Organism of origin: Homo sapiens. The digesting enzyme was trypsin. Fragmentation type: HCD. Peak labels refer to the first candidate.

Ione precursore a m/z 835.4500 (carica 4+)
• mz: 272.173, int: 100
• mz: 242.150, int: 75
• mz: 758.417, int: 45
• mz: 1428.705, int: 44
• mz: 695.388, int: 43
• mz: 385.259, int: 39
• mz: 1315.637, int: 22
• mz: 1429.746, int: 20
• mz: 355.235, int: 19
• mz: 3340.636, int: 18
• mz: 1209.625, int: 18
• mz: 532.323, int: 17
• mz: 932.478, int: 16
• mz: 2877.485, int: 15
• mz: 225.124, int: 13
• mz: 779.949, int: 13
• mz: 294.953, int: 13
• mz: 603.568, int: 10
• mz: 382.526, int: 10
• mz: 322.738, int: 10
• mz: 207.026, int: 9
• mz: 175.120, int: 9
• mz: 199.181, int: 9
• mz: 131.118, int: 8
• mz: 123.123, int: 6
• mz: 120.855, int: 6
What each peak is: 175.120: y1 +R, 272.173: y2 +P, 385.259: y3 +I, 532.323: y4 +F, 695.388: y5 +Y, 1315.637: y10, 1428.705: y11 +L, 242.150: int(QL), 355.235: int(IQL)
Possible peptides:
* [+43.0058]-LNQLRREGIRYARIQLYDNDIYFIPR (confidence 90%)
Molecular formula: C150H236N46O41 | Calculated monoisotopic mass: 3337.7796 Da | Protein: Lysine-specific demethylase RSBN1L (RSBN1L, Q6PCB5) | Protein positions: 644-669 | Organism: Homo sapiens | Precursor neutral mass: 3337.771 Da